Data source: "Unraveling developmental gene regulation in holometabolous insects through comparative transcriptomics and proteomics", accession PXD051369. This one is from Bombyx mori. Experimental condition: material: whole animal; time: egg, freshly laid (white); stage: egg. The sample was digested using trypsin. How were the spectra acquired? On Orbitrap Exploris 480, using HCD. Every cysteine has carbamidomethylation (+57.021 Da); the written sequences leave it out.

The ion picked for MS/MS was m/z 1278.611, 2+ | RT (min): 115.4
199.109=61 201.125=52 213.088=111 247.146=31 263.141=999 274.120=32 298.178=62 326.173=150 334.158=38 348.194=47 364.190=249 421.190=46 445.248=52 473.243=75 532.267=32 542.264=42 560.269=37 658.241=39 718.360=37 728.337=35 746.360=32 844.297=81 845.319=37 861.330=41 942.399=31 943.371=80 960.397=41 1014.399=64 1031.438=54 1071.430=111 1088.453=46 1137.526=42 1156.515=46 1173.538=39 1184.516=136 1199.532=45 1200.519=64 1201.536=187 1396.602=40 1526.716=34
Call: M[Oxidation]AFGHDGEVAGLPDIFSWFVTPF
Probability: 0.90
Chemical formula: C122H166N26O33S
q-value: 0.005
From protein: Low molecular mass lipoprotein 4 (LP4, Q00801)
Organism: Bombyx mori
Observed mass: 2555.207 Da
Peak identities: y2 at 263.141 | y3 at 364.190 | b12 at 1201.536 | int(LPD) at 326.173 | int(PD) at 213.088 | int(PDIF) at 473.243 | int(VTP) at 298.178 | int(TP) at 199.109 | b10 at 1031.438 | y4-H2O at 445.248 | int(VT) at 201.125 | int(IFS) at 348.194 | b11 at 1088.453 | int(FSW) at 421.190 | b9 at 960.397 | b8 at 861.330 | int(WF) at 334.158 | b15 at 1526.716 | int(SW) at 274.120 | int(PDIFSW) at 746.360 | int(FV) at 247.146 | b9-H2O at 942.399